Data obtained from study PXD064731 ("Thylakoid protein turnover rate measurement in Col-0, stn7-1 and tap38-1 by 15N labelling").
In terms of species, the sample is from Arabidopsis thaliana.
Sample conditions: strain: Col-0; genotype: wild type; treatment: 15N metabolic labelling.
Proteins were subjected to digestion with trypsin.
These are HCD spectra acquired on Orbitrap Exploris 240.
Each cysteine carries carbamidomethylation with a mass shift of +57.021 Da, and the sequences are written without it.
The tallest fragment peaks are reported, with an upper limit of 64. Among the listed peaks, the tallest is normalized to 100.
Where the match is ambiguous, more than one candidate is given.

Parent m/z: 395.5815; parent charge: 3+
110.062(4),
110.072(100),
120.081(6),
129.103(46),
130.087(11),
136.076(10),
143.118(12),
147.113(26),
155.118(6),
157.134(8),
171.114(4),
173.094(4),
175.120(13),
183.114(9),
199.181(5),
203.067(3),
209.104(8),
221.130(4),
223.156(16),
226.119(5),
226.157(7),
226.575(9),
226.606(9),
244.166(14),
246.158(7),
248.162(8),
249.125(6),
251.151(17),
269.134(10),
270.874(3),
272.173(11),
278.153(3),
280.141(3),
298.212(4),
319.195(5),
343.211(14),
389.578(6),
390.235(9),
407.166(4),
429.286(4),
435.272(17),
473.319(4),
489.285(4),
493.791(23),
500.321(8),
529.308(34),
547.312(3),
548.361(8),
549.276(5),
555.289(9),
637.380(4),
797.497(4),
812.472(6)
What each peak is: 110.072 -> immonium H, 129.103 -> y1-18, 130.087 -> y1-17, 147.113 -> y1, 209.104 -> internal-HA, 223.156 -> a2, 226.157 -> y2-18, 244.166 -> y2, 251.151 -> b2, 298.212 -> internal-LIA, 319.195 -> y6(2+), 343.211 -> b6(2+), 389.578 -> parent-18(3+), 429.286 -> y4, 435.272 -> b4, 500.321 -> y5, 548.361 -> b5, 637.380 -> y6
What it could be:
  HLIAIHAGKPK, very strong
Elemental formula: C55H93N17O12 | Bonds covered: 7 of 10 | Order not fixed by the main ion series: H1-L2, I3-A4, G8-K9